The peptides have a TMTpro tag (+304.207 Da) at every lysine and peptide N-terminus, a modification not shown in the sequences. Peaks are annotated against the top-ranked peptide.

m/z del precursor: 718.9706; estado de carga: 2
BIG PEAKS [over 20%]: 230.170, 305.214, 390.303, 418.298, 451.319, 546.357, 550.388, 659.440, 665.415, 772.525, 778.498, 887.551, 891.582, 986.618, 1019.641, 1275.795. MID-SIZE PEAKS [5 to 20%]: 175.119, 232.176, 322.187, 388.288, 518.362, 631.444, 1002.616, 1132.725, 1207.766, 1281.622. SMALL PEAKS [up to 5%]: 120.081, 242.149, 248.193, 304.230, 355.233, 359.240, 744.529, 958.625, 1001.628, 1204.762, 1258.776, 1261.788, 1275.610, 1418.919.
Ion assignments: 451.319 y1 +K | 550.388 y2 +V | 665.415 y3 +D | 778.498 y4 +L | 891.582 y5 +L | 1019.641 y6 +Q | 418.298 b1 +L | 546.357 b2 +Q | 659.440 b3 +L | 772.525 b4 +L | 887.551 b5 +D | 986.618 b6 +V | 1001.628 y6-H2O | 1002.616 y6-NH3 | 390.303 a1 | 518.362 a2 | 631.444 a3 | 744.529 a4 | 958.625 a6 | 242.149 int. QL | 355.233 int. QLL | 305.214 whole tag
Matches:
* LQLLDVK, probability 0.99
Modified residues: only the fixed ones
Monoisotopic mass: 1435.9259 Da
Intensity explained: 82%
Bonds covered: 6 of 6
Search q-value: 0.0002
Taxon: Mus musculus
Measured neutral mass: 1435.927 Da

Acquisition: This one is from Mus musculus. Tissue pulverised in liquid nitrogen; whole-tissue lysate in Laemmli buffer or low-soluble fraction after SDS/water washes; S-Trap trypsin digestion, TMT16plex labelling, high-pH RP fractionation; nano-LC C18 on Orbitrap Fusion Lumos, positive DDA. Experimental condition: strain: C57BL/6J; genotype: wild type; mixed in run: ages 6, 15, 24 and 30 months. Proteins were cut into peptides with trypsin. These spectra were measured on Orbitrap Fusion Lumos.